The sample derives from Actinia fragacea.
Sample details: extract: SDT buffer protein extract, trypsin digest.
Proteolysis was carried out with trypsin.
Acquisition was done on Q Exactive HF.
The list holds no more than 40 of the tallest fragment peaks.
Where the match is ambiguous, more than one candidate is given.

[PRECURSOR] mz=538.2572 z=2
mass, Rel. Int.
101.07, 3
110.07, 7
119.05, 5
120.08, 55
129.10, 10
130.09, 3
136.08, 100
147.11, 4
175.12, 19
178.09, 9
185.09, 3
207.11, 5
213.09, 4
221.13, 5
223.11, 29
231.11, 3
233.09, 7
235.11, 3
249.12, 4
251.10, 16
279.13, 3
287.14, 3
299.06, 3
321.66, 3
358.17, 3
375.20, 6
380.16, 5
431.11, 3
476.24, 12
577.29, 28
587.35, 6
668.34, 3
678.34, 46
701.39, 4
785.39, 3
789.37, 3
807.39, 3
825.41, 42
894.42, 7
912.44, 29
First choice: YSFTTTAER
P(correct): 99%
Other possibilities: none found
Mods: none
Elemental formula: C47H70N12O17
Monoisotopic mass: 1074.4982 Da
Intensity explained: 85%
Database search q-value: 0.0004
Neutral mass: 1074.500 Da
Cleavage: one end was not made by the enzyme
Identified fragments:
120.08	imm F
136.08	imm Y
175.12	y1
207.11	internal-SF-CO
221.13	internal-FT-CO
223.11	a2
231.11	internal-FT-H2O
233.09	b2-H2O
235.11	internal-SF
249.12	internal-FT
251.10	b2
287.14	y2-NH3
358.17	y3-NH3
375.20	y3
380.16	b3-H2O
476.24	y4
577.29	y5
678.34	y6
807.39	y7-H2O
825.41	y7
894.42	y8-H2O
912.44	y8